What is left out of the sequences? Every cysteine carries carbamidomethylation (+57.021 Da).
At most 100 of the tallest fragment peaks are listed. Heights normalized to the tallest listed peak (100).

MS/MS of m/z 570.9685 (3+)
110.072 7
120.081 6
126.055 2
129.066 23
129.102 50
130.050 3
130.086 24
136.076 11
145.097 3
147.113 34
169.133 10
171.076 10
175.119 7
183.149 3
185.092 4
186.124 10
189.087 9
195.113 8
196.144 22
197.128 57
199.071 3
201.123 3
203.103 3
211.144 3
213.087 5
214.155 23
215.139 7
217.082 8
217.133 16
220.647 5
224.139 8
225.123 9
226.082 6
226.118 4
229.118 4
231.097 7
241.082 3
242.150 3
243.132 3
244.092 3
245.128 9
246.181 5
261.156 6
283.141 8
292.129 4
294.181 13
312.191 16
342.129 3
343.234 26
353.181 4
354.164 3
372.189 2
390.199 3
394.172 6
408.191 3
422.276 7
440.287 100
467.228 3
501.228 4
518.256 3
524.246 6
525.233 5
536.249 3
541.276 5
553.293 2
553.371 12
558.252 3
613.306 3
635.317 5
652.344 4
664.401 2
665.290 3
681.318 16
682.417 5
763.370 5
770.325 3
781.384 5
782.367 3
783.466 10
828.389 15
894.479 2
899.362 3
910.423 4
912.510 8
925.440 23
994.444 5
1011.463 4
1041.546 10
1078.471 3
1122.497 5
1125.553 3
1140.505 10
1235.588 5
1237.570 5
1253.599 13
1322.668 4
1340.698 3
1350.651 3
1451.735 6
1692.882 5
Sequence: QIENGKEETELPPVK
Chance of being right: 0.99
Competing matches: none close
Molecular formula: C74H123N19O27; Error: +0.1 ppm; Cleavages seen: 11 of 14; Stretches of unproven order: Q1-I2, N4-K6
Peaks accounted for:
y1-H2O	129.10
y1-NH3	130.09
y1	147.11
PV-CO internal	169.13
LP-CO internal	183.15
GK internal	186.12
PP internal	195.11
PV internal	197.13
ET-CO internal	203.10
LP internal	211.14
ET-H2O internal	213.09
a2	214.16
IE-CO internal	215.14
y4++	220.65
b2-H2O	224.14
b2-NH3	225.12
EN-H2O internal	226.08
ET internal	231.10
b2	242.15
IE internal	243.13
EN internal	244.09
y2	246.18
PPV internal	294.18
y3	343.23
b3-H2O	353.18
b3-NH3	354.16
y4-H2O	422.28
y4	440.29
b4-H2O	467.23
b5-H2O	524.25
b5-NH3	525.23
y5	553.37
b6-H2O	652.34
y6-H2O	664.40
y6	682.42
b7-H2O	781.38
b7-NH3	782.37
y7	783.47
b8-H2O	910.42
y8	912.51
y9	1041.55
b11-H2O	1253.60
y12	1340.70
b12-H2O	1350.65
y13-H2O	1451.74

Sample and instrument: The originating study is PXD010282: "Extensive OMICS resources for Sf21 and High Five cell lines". Organisms in this study: Spodoptera frugiperda and Trichoplusia ni. Experimental condition: strain: Sf21; material: cells; extract: tryptic peptides, high pH reversed-phase prefractionated; method: MaxQuant Andromeda peak list, HCD FTMS. Digest: trypsin. Fragment m/z values are singly charged equivalents where a charge could be assigned, and as recorded otherwise.